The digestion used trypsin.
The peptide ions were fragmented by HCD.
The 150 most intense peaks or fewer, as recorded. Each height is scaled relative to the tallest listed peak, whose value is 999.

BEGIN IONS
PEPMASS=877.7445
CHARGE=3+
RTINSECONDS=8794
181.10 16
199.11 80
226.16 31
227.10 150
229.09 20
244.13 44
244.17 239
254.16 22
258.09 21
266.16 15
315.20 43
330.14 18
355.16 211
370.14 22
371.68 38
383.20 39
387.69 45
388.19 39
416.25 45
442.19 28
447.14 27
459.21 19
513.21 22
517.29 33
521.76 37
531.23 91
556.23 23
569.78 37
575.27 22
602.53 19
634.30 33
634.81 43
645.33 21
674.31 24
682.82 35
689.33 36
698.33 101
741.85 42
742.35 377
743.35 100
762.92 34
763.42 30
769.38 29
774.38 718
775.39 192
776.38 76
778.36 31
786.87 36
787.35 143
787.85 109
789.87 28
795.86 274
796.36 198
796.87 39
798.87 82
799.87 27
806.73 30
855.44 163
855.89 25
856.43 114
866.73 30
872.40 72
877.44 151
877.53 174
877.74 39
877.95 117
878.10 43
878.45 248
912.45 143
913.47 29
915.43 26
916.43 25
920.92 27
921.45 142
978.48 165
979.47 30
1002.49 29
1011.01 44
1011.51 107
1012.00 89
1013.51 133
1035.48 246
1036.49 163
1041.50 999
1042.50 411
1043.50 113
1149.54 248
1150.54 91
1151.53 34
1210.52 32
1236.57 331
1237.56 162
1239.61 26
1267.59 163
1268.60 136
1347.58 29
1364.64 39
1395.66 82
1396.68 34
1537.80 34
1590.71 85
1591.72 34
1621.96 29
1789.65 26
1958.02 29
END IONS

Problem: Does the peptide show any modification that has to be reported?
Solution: Yes, namely carbamidomethylation on C19.

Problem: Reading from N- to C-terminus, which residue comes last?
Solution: Lysine, symbol K.

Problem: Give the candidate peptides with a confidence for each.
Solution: {"PREPFDLGEPEQSNGGFPC[+57.0215]TTAPK": "99%"}

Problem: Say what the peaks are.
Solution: y2 = 244.17; y3 = 315.20; y4 = 416.25; y5 = 517.29; y7 = 774.38; y7²⁺ = 387.69; y8 = 921.45; y9 = 978.48; y10 = 1035.48; y11 = 1149.54; y11²⁺ = 575.27; y12 = 1236.57; y13 = 1364.64; y13²⁺ = 682.82; y15 = 1590.71; y15²⁺ = 795.86; b2 = 254.16; b3 = 383.20; b6 = 742.35; b6²⁺ = 371.68; b7 = 855.44; b8 = 912.45; b9 = 1041.50; b10²⁺ = 569.78; b11 = 1267.59; b11²⁺ = 634.30; b12 = 1395.66; b12²⁺ = 698.33; b13²⁺ = 741.85; b14²⁺ = 798.87; b16²⁺ = 855.89; y2-H2O = 226.16; y13-NH3 = 1347.58; y13-NH3²⁺ = 674.31; y15-H2O²⁺ = 786.87; y15-NH3²⁺ = 787.35; b12-H2O²⁺ = 689.33; b14-H2O²⁺ = 789.87; b17-NH3²⁺ = 920.92; a9 = 1013.51; a11 = 1239.61; parent³⁺ = 877.74; internal-EP-CO = 199.11; internal-EP = 227.10; internal-NGG = 229.09; internal-PC[+57.0215] = 258.09; internal-QSN = 330.14; internal-PEQ = 355.16; internal-PEQS = 442.19; internal-PEQSN = 556.23; y7²⁺ M+1 = 388.19; b11²⁺ M+1 = 634.81; b6 M+1 = 743.35; y7 M+1 = 775.39; y7 M+2 = 776.38; y15-NH3²⁺ M+1 = 787.85; y15²⁺ M+1 = 796.36; y15²⁺ M+2 = 796.87; y10 M+1 = 1036.49; b9 M+1 = 1042.50; b9 M+2 = 1043.50; y11 M+1 = 1150.54; y11 M+2 = 1151.53; b11 M+1 = 1268.60; y15 M+1 = 1591.72

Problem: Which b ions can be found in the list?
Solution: b2, b3, b6, b7, b8, b9, b10, b11, b12, b13, b14 and b16.